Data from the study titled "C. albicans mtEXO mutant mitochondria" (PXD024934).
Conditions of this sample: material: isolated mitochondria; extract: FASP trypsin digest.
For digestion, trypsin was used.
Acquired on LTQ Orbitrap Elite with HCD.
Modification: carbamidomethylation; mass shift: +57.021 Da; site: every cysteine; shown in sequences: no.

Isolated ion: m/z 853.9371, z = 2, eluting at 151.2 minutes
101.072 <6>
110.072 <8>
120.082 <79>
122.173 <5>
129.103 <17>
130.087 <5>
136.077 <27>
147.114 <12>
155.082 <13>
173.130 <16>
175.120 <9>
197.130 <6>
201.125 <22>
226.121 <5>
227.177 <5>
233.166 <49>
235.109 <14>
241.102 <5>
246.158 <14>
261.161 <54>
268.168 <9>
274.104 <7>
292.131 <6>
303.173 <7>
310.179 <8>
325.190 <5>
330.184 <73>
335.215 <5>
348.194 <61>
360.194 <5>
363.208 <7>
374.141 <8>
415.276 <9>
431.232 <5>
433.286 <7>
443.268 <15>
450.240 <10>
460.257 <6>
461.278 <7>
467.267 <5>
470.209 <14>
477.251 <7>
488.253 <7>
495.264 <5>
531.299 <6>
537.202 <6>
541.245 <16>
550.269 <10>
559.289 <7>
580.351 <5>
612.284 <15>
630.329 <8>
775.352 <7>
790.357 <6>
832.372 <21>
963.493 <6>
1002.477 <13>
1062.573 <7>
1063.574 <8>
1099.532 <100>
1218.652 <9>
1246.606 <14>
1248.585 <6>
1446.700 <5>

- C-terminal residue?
  K, that is, lysine.

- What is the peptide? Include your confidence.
  #1 LFSLFPGLGYAACYK: 99%

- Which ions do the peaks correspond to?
  F immonium = 120.082 | y1-H2O = 129.103 | y1-NH3 = 130.087 | Y immonium = 136.077 | y1 = 147.114 | internal PG = 155.082 | internal SL-CO = 173.130 | internal SL = 201.125 | a2 = 233.166 | internal FS = 235.109 | b2 = 261.161 | internal PGL = 268.168 | internal GYA = 292.131 | y2 = 310.179 | internal PGLG = 325.190 | b3-H2O = 330.184 | b3 = 348.194 | a4 = 433.286 | b4-H2O = 443.268 | b4 = 461.278 | y3 = 470.209 | internal PGLGY = 488.253 | internal FSLF = 495.264 | y4 = 541.245 | y10^2 = 550.269 | internal PGLGYA = 559.289 | y5 = 612.284 | y6 = 775.352 | y7 = 832.372 | y9 = 1002.477 | y10 = 1099.532 | y11 = 1246.606

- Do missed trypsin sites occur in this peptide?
  Missed sites: 0.

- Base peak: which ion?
  m/z 1099.532 is assigned as y10, that is, the last 10 residues (PGLGYAACYK), charge 1+.

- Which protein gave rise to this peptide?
  Mitochondrial thiamine pyrophosphate carrier 1 (YHM1, A0A1D8PPR4), residues 73 to 87.